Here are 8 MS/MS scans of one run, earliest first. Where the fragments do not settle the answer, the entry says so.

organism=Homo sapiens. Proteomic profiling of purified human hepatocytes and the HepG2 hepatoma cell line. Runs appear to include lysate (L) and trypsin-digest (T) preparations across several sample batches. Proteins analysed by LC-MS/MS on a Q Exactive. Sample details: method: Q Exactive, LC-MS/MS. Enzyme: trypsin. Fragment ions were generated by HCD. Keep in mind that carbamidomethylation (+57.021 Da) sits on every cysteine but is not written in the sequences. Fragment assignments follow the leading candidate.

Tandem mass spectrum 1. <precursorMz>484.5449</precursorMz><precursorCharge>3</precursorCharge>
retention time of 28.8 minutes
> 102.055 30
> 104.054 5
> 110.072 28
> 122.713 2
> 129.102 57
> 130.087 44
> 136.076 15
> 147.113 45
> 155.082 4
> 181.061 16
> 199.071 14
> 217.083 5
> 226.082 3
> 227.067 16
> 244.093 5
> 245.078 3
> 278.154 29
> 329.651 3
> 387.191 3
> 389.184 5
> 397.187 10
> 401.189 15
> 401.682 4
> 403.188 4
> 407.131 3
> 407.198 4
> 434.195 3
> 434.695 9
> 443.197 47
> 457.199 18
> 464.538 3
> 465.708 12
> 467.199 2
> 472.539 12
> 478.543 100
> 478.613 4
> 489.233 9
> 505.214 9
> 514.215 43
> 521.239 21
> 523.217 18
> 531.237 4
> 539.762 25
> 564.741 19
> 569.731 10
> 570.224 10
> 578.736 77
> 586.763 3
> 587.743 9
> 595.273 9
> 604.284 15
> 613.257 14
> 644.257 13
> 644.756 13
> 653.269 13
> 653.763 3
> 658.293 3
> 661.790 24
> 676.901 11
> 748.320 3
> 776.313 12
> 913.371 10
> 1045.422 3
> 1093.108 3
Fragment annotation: y_1 +K = 147.113, y_2 +M = 278.154, y_3 +E = 407.198, y_4 +N = 521.239, y_5 +H = 658.293, y_5^2+ = 329.651, y_7^2+ +RY = 489.233, y_8^2+ +T = 539.762, y_9^2+ +E = 604.284, y_9^3+ = 403.188, y_10^2+ +D = 661.790, b_2 +ED = 245.078, b_8 = 1045.422, b_8^2+ = 523.217, b_9^2+ +E = 587.743, b_10^2+ +M = 653.269, y_1-H2O = 129.102, y_1-NH3 = 130.087, y_3-H2O = 389.184, y_8-NH3^2+ = 531.237, y_9-H2O^2+ = 595.273, b_2-H2O = 227.067, b_5-H2O = 613.257, b_6-H2O = 776.313, b_7-H2O = 913.371, b_7-H2O^2+ = 457.199, b_8-H2O^2+ = 514.215, b_9-H2O^2+ = 578.736, b_10-H2O^2+ = 644.257, b_10-NH3^2+ = 644.756, a_1 = 102.055, a_2 = 217.083, p-H2O^3+ = 478.543, internal NE-H2O = 226.082, internal NE = 244.093, imm. M = 104.054, imm. H = 110.072, imm. Y = 136.076
Putative IDs:
* EDETRYHNEMK (confidence 99%)
Mods: none
Mass error: -1.3 ppm
Taxon: Homo sapiens
Observed mass: 1450.613 Da

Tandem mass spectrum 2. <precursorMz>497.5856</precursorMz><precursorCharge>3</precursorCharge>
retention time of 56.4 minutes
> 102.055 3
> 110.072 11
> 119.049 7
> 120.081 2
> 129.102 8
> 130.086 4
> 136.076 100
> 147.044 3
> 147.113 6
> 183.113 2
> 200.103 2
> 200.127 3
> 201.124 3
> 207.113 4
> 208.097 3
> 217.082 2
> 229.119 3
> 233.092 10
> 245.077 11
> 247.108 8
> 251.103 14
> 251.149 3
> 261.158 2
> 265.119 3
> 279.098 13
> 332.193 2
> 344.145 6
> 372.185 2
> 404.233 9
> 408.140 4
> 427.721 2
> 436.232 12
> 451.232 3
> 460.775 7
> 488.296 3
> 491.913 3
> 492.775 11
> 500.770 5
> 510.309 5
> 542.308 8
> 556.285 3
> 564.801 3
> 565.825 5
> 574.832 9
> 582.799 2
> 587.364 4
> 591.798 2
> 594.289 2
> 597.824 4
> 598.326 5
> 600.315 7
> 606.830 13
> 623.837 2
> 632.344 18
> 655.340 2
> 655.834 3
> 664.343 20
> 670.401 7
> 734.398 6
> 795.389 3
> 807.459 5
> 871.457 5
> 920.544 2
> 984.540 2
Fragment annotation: y_1 +K = 147.113, y_3 +NA = 332.193, y_4 +R = 488.296, y_5 +V = 587.364, y_6 +M(ox) = 734.398, y_7 +H = 871.457, y_7^2+ = 436.232, y_8 +L = 984.540, y_8^2+ = 492.775, y_9^2+ +V = 542.308, y_10^2+ +E = 606.830, y_11^2+ +D = 664.343, b_2 +YD = 279.098, b_3 +E = 408.140, y_1-H2O = 129.102, y_1-NH3 = 130.086, y_2-NH3 = 201.124, y_6-CH4SO = 670.401, y_7-CH4SO = 807.459, y_7-CH4SO^2+ = 404.233, y_7-NH3^2+ = 427.721, y_8-CH4SO = 920.544, y_8-CH4SO^2+ = 460.775, y_9-CH4SO^2+ = 510.309, y_10-CH4SO^2+ = 574.832, y_10-H2O^2+ = 597.824, y_11-CH4SO^2+ = 632.344, y_11-H2O^2+ = 655.340, y_11-NH3^2+ = 655.834, a_2 = 251.103, p-NH3^3+ = 491.913, internal DE-CO = 217.082, internal EV = 229.119, internal DE = 245.077, internal LH = 251.149, internal DEV = 344.145, imm. E = 102.055, imm. H = 110.072, imm. Y = 136.076, y_10-H2O^2+ isotope = 598.326
Putative IDs:
* YDEVLHM(ox)VRNAK (confidence 99%)
Mods: oxidation on M7
Mass error: +0.1 ppm
Taxon: Homo sapiens
Observed mass: 1489.735 Da

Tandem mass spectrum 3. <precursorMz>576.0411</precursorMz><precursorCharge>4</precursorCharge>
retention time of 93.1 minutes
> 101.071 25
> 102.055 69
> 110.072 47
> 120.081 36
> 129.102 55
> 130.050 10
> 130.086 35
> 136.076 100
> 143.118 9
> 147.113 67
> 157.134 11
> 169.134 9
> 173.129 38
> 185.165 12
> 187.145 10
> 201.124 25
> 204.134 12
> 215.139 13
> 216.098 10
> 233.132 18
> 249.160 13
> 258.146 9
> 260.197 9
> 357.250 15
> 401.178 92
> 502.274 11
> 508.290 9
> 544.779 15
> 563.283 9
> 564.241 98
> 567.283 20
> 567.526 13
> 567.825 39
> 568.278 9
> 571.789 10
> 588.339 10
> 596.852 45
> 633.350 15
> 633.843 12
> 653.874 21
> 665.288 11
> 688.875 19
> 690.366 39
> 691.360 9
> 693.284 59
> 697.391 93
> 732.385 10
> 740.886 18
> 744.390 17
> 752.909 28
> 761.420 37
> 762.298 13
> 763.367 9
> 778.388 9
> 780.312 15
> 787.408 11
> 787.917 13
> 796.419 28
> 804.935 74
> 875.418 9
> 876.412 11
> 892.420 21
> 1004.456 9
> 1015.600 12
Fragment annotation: y_1 +K = 147.113, y_9^2+ = 596.852, y_10^2+ +N = 653.874, y_11^2+ +S = 697.391, y_12^2+ +Q = 761.420, y_13^2+ +S = 804.935, b_3 +RED = 401.178, b_4 +Y = 564.241, b_5 +E = 693.284, b_6 +S = 780.312, y_1-H2O = 129.102, y_1-NH3 = 130.086, y_9-NH3^2+ = 588.339, y_11-NH3^2+ = 688.875, y_12-NH3^2+ = 752.909, y_13-NH3^2+ = 796.419, a_5 = 665.288, p-NH3^4+ = 571.789, internal SQ = 216.098, imm. Q = 101.071, imm. E = 102.055, imm. F = 120.081, imm. Y = 136.076
Putative IDs:
* REDYESQSNPVFRRYLNK (confidence 90%)
Mods: none
Mass error: +2.4 ppm
Taxon: Homo sapiens
Observed mass: 2300.135 Da

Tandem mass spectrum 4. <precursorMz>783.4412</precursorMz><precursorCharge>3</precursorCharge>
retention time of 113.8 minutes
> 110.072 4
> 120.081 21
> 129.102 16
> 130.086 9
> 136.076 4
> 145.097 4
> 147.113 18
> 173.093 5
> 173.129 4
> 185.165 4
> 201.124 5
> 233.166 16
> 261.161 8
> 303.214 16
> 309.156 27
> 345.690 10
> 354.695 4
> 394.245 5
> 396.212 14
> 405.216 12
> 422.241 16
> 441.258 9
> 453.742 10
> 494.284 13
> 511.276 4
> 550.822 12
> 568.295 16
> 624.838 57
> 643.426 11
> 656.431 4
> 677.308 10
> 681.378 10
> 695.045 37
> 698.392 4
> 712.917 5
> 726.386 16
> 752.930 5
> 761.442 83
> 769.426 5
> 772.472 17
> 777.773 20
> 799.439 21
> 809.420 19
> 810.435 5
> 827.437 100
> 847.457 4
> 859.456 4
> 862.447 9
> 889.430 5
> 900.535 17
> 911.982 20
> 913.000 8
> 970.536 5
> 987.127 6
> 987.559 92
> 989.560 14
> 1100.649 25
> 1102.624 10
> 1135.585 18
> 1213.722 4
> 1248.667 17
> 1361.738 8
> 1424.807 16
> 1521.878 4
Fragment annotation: y_1 +K = 147.113, y_2 +R = 303.214, y_5 +QLV = 643.426, y_6 +E = 772.472, y_7 +Q = 900.535, y_8 +S = 987.559, y_8^2+ = 494.284, y_9 +I = 1100.649, y_9^2+ = 550.822, y_10 +L = 1213.722, y_12 +PN = 1424.807, y_12^2+ = 712.917, y_13 +P = 1521.878, y_13^2+ = 761.442, b_5 = 441.258, b_8 +PTS = 726.386, b_9 +T = 827.437, b_11^2+ +PP = 511.276, b_12 +N = 1135.585, b_12^2+ = 568.295, b_13 +L = 1248.667, b_13^2+ = 624.838, b_14 +I = 1361.738, b_14^2+ = 681.378, y_1-H2O = 129.102, y_1-NH3 = 130.086, y_8-NH3 = 970.536, y_13-NH3^2+ = 752.930, b_8-H2O^2+ = 354.695, b_9-H2O = 809.420, b_9-H2O^2+ = 405.216, b_10-H2O^2+ = 453.742, a_8 = 698.392, a_9 = 799.439, p-NH3^3+ = 777.773, internal IS-CO = 173.129, internal IS = 201.124, internal PPN = 309.156, internal PPNL = 422.241
Putative IDs:
* RGLGGPTSTPPNLISQEQLVRK (confidence 99%)
Mods: none
Mass error: +1.9 ppm
Taxon: Homo sapiens
Observed mass: 2347.302 Da

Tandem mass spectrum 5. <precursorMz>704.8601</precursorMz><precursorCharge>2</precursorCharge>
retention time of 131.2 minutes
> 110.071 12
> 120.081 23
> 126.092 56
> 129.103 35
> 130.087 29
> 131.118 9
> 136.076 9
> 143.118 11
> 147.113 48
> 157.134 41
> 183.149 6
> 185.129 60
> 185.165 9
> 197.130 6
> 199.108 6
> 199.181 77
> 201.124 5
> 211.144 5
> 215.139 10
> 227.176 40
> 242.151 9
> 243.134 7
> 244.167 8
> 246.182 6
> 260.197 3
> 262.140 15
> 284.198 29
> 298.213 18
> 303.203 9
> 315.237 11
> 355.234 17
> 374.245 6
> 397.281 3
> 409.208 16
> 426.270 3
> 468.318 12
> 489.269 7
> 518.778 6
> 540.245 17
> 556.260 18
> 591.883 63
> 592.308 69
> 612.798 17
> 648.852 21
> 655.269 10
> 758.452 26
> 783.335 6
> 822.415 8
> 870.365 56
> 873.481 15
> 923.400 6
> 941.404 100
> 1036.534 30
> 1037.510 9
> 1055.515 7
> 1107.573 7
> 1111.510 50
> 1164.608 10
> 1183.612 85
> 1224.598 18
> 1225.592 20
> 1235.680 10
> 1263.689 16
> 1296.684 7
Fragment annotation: y_1 +K = 147.113, y_2 +D = 262.140, y_3 +F = 409.208, y_4 +M = 540.245, y_6 +QD = 783.335, y_7 +S = 870.365, y_8 +A = 941.404, y_9 +K(ac) = 1111.510, y_9^2+ = 556.260, y_10 +L = 1224.598, y_10^2+ = 612.798, b_2 +AL = 185.129, b_3 +L = 298.213, b_4 +K(ac) = 468.318, y_1-H2O = 129.103, y_1-NH3 = 130.087, y_8-H2O = 923.400, a_2 = 157.134, internal LL-CO = 199.181, internal LL = 227.176, internal K(ac)A = 242.151, internal LK(ac) = 284.198, internal LK(ac)A = 355.234, internal LLK(ac) = 397.281, imm. F = 120.081, imm. K(ac)-NH3 = 126.092, imm. K(ac) = 143.118, y_10 isotope = 1225.592
Putative IDs:
* ALLK(ac)ASQDMFDK (confidence 99%)
Mods: acetylation on K4
Mass error: -0.8 ppm
Taxon: Homo sapiens
Observed mass: 1407.706 Da

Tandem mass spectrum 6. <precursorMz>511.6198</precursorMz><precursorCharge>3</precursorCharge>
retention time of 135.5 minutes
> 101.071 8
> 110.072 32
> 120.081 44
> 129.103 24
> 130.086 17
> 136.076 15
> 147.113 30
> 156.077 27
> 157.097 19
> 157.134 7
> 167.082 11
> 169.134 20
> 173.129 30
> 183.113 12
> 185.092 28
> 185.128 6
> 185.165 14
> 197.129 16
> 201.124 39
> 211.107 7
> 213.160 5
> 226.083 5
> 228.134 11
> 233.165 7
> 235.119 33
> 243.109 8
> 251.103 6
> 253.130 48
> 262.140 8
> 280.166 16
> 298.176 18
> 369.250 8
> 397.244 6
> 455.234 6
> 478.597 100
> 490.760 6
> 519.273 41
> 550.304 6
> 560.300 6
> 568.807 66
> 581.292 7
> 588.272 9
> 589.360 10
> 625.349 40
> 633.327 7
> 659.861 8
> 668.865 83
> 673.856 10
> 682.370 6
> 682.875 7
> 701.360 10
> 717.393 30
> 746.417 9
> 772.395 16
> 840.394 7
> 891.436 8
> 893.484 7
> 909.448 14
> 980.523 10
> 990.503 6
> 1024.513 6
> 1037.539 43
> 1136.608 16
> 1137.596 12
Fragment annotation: y_1 +K = 147.113, y_2 +N(deam) = 262.140, y_5 +RSQ = 633.327, y_6 +I = 746.417, y_7 +F = 893.484, y_8 +S = 980.523, y_8^2+ = 490.760, y_9 +G = 1037.539, y_9^2+ = 519.273, y_10 +V = 1136.608, y_10^2+ = 568.807, y_11^2+ +L = 625.349, y_12^2+ +S = 668.865, y_13^2+ +P = 717.393, y_13^3+ = 478.597, b_2 +VP = 197.129, b_4 +SL = 397.244, y_1-H2O = 129.103, y_1-NH3 = 130.086, y_12-H2O^2+ = 659.861, a_2 = 169.134, a_4 = 369.250, internal VG = 157.097, internal PS-H2O = 167.082, internal SL-CO = 173.129, internal SL-H2O = 183.113, internal PS = 185.092, internal LV-CO = 185.165, internal SL = 201.124, internal LV = 213.160, internal PSL-H2O = 280.166, internal PSL = 298.176, imm. Q = 101.071, imm. F = 120.081
Putative IDs:
* VPSLVGSFIRSQN(deam)K (confidence 98%)
Mods: deamidation on N13
Mass error: +1.1 ppm
Taxon: Homo sapiens
Observed mass: 1531.838 Da

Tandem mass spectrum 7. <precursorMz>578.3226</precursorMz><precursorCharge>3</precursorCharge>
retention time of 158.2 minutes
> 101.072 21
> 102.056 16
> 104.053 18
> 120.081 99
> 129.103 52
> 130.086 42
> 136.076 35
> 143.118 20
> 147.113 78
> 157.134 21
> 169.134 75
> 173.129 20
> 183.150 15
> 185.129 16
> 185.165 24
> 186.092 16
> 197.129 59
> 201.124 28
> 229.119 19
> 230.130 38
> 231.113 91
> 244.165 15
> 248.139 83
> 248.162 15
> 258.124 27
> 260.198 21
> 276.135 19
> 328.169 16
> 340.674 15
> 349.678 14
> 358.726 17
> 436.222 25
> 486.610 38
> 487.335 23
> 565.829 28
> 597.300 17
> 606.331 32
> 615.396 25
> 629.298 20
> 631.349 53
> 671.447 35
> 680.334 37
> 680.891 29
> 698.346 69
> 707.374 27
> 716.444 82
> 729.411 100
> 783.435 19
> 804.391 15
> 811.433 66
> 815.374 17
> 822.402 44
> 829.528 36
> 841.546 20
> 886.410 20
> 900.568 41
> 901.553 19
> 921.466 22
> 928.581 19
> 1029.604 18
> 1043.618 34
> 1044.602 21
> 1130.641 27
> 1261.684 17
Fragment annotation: y_1 +K = 147.113, y_4 +IRA = 487.335, y_5 +Q = 615.396, y_6 +T = 716.444, y_6^2+ = 358.726, y_7 +I = 829.528, y_8 +A = 900.568, y_9 +E = 1029.604, y_10 +T = 1130.641, y_10^2+ = 565.829, y_11 +M = 1261.684, y_11^2+ = 631.349, y_12^2+ +V = 680.891, y_13^2+ +P = 729.411, y_13^3+ = 486.610, b_2 +QF = 276.135, y_1-H2O = 129.103, y_1-NH3 = 130.086, y_2-NH3 = 201.124, b_2-H2O = 258.124, b_7-H2O = 815.374, b_8-H2O = 886.410, a_1 = 101.072, a_2 = 248.139, internal AI-CO = 157.134, internal PV-CO = 169.134, internal AI = 185.129, internal PV = 197.129, internal PVM = 328.169, internal PVMTEA = 629.298, imm. E = 102.056, imm. M = 104.053, imm. F = 120.081
Putative IDs:
* QFPVMTEAITQIRAK (confidence 90%)
Mods: none
Mass error: +6.8 ppm
Taxon: Homo sapiens
Observed mass: 1731.946 Da

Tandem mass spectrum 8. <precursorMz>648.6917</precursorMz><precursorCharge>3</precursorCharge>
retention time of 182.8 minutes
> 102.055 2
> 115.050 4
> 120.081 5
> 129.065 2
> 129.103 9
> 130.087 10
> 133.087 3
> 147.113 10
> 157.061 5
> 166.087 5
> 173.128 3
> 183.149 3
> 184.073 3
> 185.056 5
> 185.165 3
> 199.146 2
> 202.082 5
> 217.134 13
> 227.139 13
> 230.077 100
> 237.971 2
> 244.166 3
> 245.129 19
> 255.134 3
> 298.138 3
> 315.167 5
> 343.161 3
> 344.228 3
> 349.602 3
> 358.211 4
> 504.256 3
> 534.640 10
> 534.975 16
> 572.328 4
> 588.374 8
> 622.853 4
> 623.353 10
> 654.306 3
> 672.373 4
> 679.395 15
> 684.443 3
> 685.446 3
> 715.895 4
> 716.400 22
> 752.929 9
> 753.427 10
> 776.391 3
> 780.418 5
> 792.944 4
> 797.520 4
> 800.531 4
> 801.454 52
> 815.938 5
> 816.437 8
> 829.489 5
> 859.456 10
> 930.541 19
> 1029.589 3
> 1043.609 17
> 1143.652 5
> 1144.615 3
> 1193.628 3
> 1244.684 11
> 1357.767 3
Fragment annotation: y_1 +K = 147.113, y_7 = 716.400, y_8 +L = 829.489, y_9 +T = 930.541, y_11 +NV = 1143.652, y_11^2+ = 572.328, y_12 +T = 1244.684, y_12^2+ = 622.853, y_13 +L = 1357.767, y_13^2+ = 679.395, y_14^2+ +F = 752.929, y_15^2+ +P = 801.454, y_15^3+ = 534.640, b_2 +NN(deam) = 230.077, b_3 +L = 343.161, y_1-H2O = 129.103, y_1-NH3 = 130.087, y_4-H2O = 358.211, y_15-NH3^2+ = 792.944, a_2 = 202.082, a_3 = 315.167, internal GA = 129.065, internal PF-CO = 217.134, internal PF = 245.129, internal PFLTNV = 672.373, imm. F = 120.081, y_15^3+ isotope = 534.975, y_14^2+ isotope = 753.427
Putative IDs:
* NN(deam)LPFLTNVTLPRSGATK (confidence 60%)
* N(deam)NLPFLTNVTLPRSGATK (confidence 40%)
The peaks do not settle the modification site.
Taxon: Homo sapiens
Observed mass: 1943.053 Da